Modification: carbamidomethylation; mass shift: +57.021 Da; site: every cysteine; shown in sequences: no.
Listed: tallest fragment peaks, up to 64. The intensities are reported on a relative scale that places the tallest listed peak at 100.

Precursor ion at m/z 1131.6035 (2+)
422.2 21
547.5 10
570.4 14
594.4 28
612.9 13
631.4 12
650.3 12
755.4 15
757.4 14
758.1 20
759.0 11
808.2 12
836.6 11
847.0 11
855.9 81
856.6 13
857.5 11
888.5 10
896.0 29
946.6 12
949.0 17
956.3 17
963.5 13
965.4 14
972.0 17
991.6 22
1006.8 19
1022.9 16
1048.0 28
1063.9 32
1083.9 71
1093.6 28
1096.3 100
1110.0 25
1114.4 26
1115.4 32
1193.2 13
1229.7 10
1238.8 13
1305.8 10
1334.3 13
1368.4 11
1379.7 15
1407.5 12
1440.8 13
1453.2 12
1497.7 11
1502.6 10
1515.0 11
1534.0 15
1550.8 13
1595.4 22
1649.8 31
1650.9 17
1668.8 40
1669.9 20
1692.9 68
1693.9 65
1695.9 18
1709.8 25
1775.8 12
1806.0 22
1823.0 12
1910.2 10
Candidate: (+26)-AAIASIPVGSFEAGASGRPGPAPR
P(correct): 35%
Other candidates: something else (confidence 65%)
What each peak is: 422.2 b5-H2O or y4-H2O, 547.5 y12²⁺, 594.4 y6, 650.3 b7, 757.4 y16²⁺, 855.9 y18²⁺, 965.4 y10, 1093.6 y12, 1668.8 b18, 1669.9 b18 isotope, 1692.9 y18-NH3, 1693.9 y18-NH3 isotope, 1709.8 y18, 1806.0 b20-NH3 or y19-NH3, 1823.0 y19 or b20, 1910.2 y20

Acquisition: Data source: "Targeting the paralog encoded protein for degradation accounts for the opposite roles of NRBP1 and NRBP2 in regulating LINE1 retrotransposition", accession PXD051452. Taxonomy: Homo sapiens. Sample conditions: strain: MCF-7; material: cells; extract: immunoprecipitate, in-gel trypsin digest. Digestion of the proteins employed trypsin. Low-resolution MS/MS; allow 0.5 m/z on fragment masses.